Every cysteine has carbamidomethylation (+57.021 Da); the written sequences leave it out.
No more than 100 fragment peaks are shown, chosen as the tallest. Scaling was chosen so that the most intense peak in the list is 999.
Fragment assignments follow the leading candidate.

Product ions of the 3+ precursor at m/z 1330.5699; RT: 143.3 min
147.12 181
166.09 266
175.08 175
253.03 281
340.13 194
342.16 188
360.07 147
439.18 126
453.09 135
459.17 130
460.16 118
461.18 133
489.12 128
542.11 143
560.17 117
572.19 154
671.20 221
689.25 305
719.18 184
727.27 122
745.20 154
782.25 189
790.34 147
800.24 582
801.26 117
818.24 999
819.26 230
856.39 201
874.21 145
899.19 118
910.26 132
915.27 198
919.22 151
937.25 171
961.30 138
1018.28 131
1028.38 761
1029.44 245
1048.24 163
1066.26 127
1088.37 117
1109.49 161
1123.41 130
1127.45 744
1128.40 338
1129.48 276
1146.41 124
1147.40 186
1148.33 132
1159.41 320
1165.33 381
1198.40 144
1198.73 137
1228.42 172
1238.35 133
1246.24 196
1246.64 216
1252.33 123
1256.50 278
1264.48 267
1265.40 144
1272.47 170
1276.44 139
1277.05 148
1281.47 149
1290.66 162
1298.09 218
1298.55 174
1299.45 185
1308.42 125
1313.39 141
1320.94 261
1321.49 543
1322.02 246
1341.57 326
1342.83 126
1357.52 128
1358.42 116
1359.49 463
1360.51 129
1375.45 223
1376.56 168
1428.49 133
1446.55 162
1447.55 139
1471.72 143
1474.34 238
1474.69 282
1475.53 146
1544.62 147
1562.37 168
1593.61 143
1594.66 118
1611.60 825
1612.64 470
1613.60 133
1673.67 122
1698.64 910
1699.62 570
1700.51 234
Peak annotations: 166.09 y1+, 253.03 y2+, 340.13 y3+, 453.09 y4+, 910.26 y9+, 1198.40 y13+, 1299.45 y14+, 1611.60 y17+, 1698.64 y18+, 459.17 b4+, 560.17 b5+, 689.25 b6+, 818.24 b7+, 915.27 b8+, 1028.38 b9+, 1127.45 b10+, 1256.50 b11+, 1544.62 b13+, 1673.67 b14+, 1146.41 b19++, 1123.41 y12-H2O+, 1281.47 y14-H2O+, 1593.61 y17-H2O+, 542.11 b5-H2O+, 671.20 b6-H2O+, 800.24 b7-H2O+, 1109.49 b10-H2O+, 801.26 b7-H2O+ isotope, 819.26 b7+ isotope, 1029.44 b9+ isotope, 1128.40 b10+ isotope, 1594.66 y17-H2O+ isotope, 1612.64 y17+ isotope, 1699.62 y18+ isotope
Candidate: VTEETEEPIVECQECETEVSPSQTGGSSGDLGDISSF
Estimated confidence: high, 99%
Elemental formula: C162H253N41O72S2; Precursor error: +1.0 ppm; Backbone bonds with an ion: 19 of 36; Neutral mass: 3988.688 Da; Specificity: one end was not made by the enzyme

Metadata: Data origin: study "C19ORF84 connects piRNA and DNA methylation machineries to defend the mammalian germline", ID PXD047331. The material is from Mus musculus. Cleavage enzyme: trypsin. Measured on Orbitrap Fusion Lumos (HCD). MS2 resolution: low (0.5 m/z tolerance).